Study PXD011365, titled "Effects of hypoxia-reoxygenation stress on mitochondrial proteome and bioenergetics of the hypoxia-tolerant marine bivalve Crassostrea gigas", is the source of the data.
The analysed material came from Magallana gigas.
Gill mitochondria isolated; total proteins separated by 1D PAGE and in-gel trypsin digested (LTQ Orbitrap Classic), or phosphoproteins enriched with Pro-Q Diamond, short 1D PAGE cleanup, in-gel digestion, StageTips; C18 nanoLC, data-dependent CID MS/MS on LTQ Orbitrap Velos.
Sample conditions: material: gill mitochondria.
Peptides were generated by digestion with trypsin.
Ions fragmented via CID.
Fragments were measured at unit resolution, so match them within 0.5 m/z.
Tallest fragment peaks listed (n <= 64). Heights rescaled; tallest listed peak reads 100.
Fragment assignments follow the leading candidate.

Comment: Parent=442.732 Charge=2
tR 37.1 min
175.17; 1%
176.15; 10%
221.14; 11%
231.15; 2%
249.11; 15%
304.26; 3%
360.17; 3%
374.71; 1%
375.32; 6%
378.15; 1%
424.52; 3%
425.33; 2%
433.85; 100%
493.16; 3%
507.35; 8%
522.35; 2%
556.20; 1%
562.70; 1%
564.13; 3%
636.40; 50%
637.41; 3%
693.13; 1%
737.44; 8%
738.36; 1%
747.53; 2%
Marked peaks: 507.35 y_4, 636.40 y_5, 737.44 y_6, 249.11 b_2, 378.15 b_3, 738.36 b_6, 231.15 b_2-H2O, 221.14 a_2, 433.85 p-H2O^2+, 637.41 y_5 M+1
Peptide call: FTEFNVK [high]
Theoretical neutral mass: 883.4440 Da; Explained intensity: 82%; Bonds covered: 4 of 6; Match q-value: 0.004; Protein match: CUB and sushi domain-containing protein 1 (CGI_10011253, K1REE8); Location: 435-441; Taxon: Magallana gigas; Neutral mass: 883.449 Da